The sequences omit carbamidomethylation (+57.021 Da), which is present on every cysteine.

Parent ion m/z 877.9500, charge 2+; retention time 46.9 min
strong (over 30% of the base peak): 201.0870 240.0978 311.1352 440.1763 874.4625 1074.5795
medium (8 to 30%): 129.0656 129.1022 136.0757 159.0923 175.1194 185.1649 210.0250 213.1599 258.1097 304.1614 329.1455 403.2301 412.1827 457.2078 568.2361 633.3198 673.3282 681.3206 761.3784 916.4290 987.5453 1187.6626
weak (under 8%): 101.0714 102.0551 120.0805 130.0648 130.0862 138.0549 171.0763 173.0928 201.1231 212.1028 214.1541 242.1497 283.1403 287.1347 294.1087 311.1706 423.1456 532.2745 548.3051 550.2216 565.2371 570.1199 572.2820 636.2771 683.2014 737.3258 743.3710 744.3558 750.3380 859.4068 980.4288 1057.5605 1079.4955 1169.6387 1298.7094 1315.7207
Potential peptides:
* (-17.03)-QQAEQISILQTEVER (very high)
Modified residues: cyclisation to pyroglutamate on the N-terminus | Error: +0.5 ppm | Protein: Cilia- and flagella-associated protein 43 (CFAP43, Q8NDM7) | Protein's organism: Homo sapiens | Neutral mass: 1753.885 Da
Fragment ions: {"y9": 1074.5795, "b3": 311.1352, "AE internal": 201.0870, "y7": 874.4625, "b2": 240.0978, "b4": 440.1763, "y10": 1187.6626, "QAE internal": 329.1455, "y1": 175.1194, "y6": 761.3784, "b5": 568.2361, "y5": 633.3198, "y8": 987.5453, "EQ internal": 258.1097, "y3": 403.2301, "b6": 681.3206, "y2": 304.1614, "a4": 412.1827, "y11": 1315.7207, "y4": 532.2745, "QI internal": 242.1497, "imm. Q": 101.0714, "b3-NH3": 294.1087, "a3": 283.1403, "y6-NH3": 744.3558, "a2": 212.1028, "y6-H2O": 743.3710, "b5-H2O": 550.2216, "QI-CO internal": 214.1541, "IS internal": 201.1231, "AE-CO internal": 173.0928, "imm. E": 102.0551, "b7-H2O": 750.3380, "y9-NH3": 1057.5605, "y2-NH3": 287.1347}

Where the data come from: Sample organism: Homo sapiens. Experimental condition: material: ejaculated spermatozoa. The protease used was trypsin. Method used for fragmentation: HCD.